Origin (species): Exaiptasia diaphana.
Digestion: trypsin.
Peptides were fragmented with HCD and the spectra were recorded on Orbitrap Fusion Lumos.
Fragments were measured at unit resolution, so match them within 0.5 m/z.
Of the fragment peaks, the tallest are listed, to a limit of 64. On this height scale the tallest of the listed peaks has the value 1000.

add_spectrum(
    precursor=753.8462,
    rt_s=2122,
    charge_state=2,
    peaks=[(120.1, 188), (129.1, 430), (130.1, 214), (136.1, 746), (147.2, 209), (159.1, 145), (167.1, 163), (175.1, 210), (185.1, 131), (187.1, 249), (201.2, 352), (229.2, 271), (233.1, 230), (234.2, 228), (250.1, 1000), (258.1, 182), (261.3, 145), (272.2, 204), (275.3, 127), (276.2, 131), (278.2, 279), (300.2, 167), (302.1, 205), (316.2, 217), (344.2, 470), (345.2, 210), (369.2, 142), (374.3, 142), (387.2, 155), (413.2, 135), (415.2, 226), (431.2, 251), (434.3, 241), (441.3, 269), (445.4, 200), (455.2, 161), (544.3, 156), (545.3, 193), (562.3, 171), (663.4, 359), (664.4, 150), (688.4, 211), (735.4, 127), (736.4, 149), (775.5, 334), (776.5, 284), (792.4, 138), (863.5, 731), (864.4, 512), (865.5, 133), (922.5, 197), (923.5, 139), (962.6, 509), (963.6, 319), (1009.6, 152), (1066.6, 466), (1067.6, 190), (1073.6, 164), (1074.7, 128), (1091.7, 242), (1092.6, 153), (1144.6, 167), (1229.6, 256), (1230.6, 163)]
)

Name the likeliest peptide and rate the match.
1) NYYGSFSGADAVQK - secure

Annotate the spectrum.
- 120.1: F immonium
- 129.1: y1-H2O+
- 136.1: Y immonium
- 147.2: y1+
- 250.1: a2+
- 275.3: y2+
- 278.2: b2+
- 374.3: y3+
- 413.2: a3+
- 441.3: b3+
- 445.4: y4+
- 688.4: y7+
- 775.5: y8+
- 922.5: y9+
- 923.5: y9+ isotope
- 1009.6: y10+
- 1066.6: y11+
- 1067.6: y11+ isotope
- 1229.6: y12+
- 1230.6: y12+ isotope

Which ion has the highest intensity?
It is a2+ at m/z 250.1: the first 2 residues (NY), charge 1+, minus CO.

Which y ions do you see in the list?
y1, y2, y3, y4, y7, y8, y9, y10, y11 and y12.

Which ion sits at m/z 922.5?
The signal at m/z 922.5 corresponds to y9+, namely the last 9 residues (FSGADAVQK), charge 1+.

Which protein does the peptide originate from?
WSC domain-containing protein (A0A913WX31), residues 129 to 142.